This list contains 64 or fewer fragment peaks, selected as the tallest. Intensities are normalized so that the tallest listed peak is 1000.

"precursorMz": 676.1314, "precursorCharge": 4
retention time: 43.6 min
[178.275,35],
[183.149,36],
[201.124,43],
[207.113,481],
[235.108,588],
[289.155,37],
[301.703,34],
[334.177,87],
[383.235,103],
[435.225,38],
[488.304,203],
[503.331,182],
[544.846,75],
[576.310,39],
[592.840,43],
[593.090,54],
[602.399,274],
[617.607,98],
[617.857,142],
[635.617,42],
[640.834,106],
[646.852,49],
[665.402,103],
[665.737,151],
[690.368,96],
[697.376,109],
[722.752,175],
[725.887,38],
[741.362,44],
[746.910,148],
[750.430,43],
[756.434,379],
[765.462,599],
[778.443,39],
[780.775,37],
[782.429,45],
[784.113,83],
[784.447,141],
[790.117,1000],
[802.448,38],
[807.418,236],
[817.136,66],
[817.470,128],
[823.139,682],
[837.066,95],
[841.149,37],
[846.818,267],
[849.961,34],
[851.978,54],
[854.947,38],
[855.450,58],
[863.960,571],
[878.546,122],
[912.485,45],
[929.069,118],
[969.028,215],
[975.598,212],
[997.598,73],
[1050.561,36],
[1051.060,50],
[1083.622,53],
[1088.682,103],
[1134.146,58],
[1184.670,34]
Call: YAVTTGDHGIIRTLDLPIYVTRVK - 0.99
Elemental formula: C123H201N33O35 | Mass error: +0.1 ppm | Explained intensity: 83% | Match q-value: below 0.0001 | Order taken from the database: G6-D7, G9-D15, T21-K24
Fragment assignments: int(VT) at 201.124, a2 at 207.113, b2 at 235.108, y5++ at 301.703, b3 at 334.177, y6++ at 383.235, b4 at 435.225, y8++ at 488.304, y4 at 503.331, y9++ at 544.846, b16+++ at 576.310, y21++++ at 592.840, y21++++ 13C at 593.090, y5 at 602.399, y22++++ at 617.607, y22++++ 13C at 617.857, y17+++ at 665.402, y17+++ 13C at 665.737, y19+++ at 722.752, y20+++ at 756.434, y6 at 765.462, y21+++ at 790.117, b15++ at 807.418, y22+++ at 823.139, y23+++ at 846.818, b16-H2O++ at 854.947, b16-NH3++ at 855.450, b16++ at 863.960, y7 at 878.546, b17++ at 912.485, y16++ at 929.069, b18++ at 969.028, y8 at 975.598, y17++ at 997.598, b19++ at 1050.561, b19++ 13C at 1051.060, y19++ at 1083.622, y9 at 1088.682, y20++ at 1134.146, y21++ at 1184.670

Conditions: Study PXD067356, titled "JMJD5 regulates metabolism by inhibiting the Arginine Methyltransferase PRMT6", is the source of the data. The study covers Homo sapiens and Mus musculus. Sample details: genotype: JMJD5 catalytically dead mutant. The proteins underwent trypsin digestion. Mass spectrometer: Orbitrap Fusion Lumos. Fragmentation method: HCD.